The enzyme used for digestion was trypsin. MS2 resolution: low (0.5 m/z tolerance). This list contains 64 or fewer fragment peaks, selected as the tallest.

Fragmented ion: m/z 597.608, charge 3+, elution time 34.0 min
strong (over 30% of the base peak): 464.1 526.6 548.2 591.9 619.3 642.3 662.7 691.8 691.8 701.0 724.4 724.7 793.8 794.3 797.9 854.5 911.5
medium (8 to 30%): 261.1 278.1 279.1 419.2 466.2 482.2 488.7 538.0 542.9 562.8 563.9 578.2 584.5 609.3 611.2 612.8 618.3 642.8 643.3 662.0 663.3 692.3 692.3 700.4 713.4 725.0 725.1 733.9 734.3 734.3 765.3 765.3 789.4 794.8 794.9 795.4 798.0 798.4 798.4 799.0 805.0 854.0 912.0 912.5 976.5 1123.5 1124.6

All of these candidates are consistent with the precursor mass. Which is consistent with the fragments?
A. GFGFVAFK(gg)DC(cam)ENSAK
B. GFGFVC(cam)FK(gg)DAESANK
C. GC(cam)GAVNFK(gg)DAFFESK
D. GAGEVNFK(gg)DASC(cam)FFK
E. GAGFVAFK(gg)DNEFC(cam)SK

GFGFVC(cam)FK(gg)DAESANK, option B. b and y ions matched in the spectrum: 6 for A, 13 for B, 1 for C, 0 for D and 0 for E.

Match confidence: 0.99
Annotation: 794.3 -> y13++, 691.8 -> y11++, 642.3 -> y10++, 619.3 -> y6, 548.2 -> y5, 591.9 -> parent-H2O+++, 419.2 -> y4, 1123.5 -> y9, 734.3 -> y7, 976.5 -> y8, 765.3 -> y12++, 488.7 -> y8++, 1124.6 -> y9 isotope, 261.1 -> y2, 562.8 -> y9++